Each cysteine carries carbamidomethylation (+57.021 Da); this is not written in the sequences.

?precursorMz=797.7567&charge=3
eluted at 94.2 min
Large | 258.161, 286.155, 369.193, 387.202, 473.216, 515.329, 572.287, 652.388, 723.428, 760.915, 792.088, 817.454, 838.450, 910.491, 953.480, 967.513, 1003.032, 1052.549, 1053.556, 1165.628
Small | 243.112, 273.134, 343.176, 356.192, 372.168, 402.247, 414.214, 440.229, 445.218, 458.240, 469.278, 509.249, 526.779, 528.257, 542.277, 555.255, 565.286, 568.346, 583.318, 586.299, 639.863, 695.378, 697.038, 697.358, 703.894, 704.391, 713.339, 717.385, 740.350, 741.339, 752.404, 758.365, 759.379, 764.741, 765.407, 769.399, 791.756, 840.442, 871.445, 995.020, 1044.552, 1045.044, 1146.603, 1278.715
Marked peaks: none
Peptide: no confident match
Precursor neutral mass: 2390.248 Da

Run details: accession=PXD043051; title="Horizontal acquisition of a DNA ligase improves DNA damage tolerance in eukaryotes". The analysed material came from Adineta vaga. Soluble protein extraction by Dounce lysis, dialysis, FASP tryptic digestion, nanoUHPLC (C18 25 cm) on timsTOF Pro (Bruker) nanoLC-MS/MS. The digesting enzyme was trypsin. Spectrometer: timsTOF Pro.